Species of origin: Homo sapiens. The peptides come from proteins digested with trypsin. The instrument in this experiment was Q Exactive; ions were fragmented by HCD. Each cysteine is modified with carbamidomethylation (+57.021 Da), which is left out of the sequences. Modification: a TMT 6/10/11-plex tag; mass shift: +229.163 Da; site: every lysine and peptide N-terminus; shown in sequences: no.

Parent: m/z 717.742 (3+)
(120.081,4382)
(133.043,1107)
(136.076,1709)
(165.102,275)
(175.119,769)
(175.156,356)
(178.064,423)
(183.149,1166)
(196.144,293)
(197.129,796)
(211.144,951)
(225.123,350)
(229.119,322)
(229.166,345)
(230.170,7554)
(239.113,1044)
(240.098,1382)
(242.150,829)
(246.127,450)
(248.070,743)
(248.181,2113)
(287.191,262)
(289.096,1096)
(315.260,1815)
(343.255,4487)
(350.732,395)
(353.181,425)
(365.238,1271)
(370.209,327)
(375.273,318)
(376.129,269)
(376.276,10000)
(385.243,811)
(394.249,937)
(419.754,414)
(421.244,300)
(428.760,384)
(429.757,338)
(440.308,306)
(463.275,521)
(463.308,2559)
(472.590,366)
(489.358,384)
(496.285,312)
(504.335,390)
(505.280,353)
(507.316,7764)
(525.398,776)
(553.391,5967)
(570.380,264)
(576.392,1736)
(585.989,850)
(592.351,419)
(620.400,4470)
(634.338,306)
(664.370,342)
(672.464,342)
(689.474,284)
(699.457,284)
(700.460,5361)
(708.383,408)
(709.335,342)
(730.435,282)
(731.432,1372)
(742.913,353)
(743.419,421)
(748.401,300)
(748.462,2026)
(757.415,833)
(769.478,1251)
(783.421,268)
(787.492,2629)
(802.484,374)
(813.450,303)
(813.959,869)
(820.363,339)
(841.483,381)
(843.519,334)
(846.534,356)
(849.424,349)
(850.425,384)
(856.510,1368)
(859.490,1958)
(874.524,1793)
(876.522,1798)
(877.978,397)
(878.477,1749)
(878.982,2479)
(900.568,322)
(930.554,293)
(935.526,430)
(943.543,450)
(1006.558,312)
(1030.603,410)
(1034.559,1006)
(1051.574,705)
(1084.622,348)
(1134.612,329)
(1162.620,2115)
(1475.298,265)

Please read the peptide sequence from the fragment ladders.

The precursor, m/z 717.742 with charge state 3+, has neutral mass 2150.204 Da.

y ladder from the C-terminus, baseline water + proton = 19.018:
y1 376.276: +357.258 = K(+229.16)
y2 507.316: +131.040 = M
y3 620.400: +113.084 = L/I
y4 748.462: +128.062 = Q
y5 876.522: +128.060 = Q
Step from the final y ion to the whole peptide (MH+): 1274.69 = unidentified residues

b series, read from the N-terminus, starting from a proton (1.007):
b1 343.255: +342.248 = L/I with the terminal +229.16
b2 440.308: +97.053 = P
b3 553.391: +113.083 = L/I
b4 700.460: +147.069 = F
b5 787.492: +87.032 = S
b6 874.524: +87.032 = S
b7 1034.559: +160.035 = C(+57.02)
b8 1162.620: +128.061 = Q

Given the precursor mass, the b ion at 1162.620 and the y ion at 876.522 break bonds that are 113.08 apart: L/I

Match = LPLFSSCQIQQLMK, mass (calc.) = 2150.200 Da. The mass differences alone cannot distinguish L from I.

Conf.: very high, 99%
Peak identities: {"y1+": 376.276, "y2+": 507.316, "y3+": 620.400, "y4+": 748.462, "y5+": 876.522, "b1+": 343.255, "b2+": 440.308, "b3+": 553.391, "b4+": 700.460, "b5+": 787.492, "b6+": 874.524, "b7+": 1034.559, "b8+": 1162.620, "y4-NH3+": 731.432, "y5-NH3+": 859.490, "b5-H2O+": 769.478, "b6-H2O+": 856.510, "a1+": 315.260, "a3+": 525.398, "a4+": 672.464, "a6+": 846.534, "a7+": 1006.558, "a8+": 1134.612, "int(PL-CO)": 183.149, "int(PL)": 211.144, "int(QI)": 242.150, "int(SC)": 248.070, "int(CQ)": 289.096, "int(QIQ)": 370.209, "int(SCQ)": 376.129, "imm. F": 120.081, "imm. C(cam)": 133.043, "intact tag": 230.170}